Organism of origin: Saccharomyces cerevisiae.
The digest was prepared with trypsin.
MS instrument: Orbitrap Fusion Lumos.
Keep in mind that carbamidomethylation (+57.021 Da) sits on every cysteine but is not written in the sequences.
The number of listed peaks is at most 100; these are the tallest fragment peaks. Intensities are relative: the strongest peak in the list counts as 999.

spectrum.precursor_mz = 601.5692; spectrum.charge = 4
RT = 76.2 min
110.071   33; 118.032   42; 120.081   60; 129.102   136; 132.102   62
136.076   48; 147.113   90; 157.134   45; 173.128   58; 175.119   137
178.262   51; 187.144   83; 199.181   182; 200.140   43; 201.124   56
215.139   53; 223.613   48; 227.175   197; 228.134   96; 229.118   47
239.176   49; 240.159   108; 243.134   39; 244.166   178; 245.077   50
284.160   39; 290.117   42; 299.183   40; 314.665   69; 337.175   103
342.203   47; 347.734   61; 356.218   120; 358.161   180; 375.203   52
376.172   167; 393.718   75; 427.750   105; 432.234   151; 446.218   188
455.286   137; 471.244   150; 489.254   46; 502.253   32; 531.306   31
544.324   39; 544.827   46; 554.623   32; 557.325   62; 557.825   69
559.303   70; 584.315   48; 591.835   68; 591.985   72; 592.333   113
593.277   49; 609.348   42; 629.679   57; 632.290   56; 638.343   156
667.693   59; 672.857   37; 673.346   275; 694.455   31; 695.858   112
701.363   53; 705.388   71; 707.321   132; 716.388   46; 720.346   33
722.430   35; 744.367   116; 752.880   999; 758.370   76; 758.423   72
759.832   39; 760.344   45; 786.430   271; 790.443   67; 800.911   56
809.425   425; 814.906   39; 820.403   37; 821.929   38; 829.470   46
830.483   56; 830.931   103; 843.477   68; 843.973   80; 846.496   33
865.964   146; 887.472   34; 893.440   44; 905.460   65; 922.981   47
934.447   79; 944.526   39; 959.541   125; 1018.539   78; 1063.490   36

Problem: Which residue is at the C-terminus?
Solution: Residue: arginine (R).

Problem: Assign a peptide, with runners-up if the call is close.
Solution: {"RAAM[+15.9949]LNLINDNNTRPYILER": 0.99}

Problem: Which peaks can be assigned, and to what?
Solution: 136.076 -> immonium Y; 175.119 -> y1; 223.613 -> b4++; 290.117 -> internal-AAM[+15.9949]; 299.183 -> b3; 337.175 -> b6++; 356.218 -> internal-ILE; 393.718 -> b7++; 446.218 -> b4; 502.253 -> y12+++; 531.306 -> a5; 559.303 -> b5; 609.348 -> b6-CH4SO; 638.343 -> y10++; 673.346 -> b6; 695.858 -> y11++; 722.430 -> b7-CH4SO; 744.367 -> y12-NH3++; 752.880 -> y12++; 786.430 -> b7; 790.443 -> y6; 800.911 -> y13-NH3++; 809.425 -> y13++; 865.964 -> y14++; 922.981 -> y15++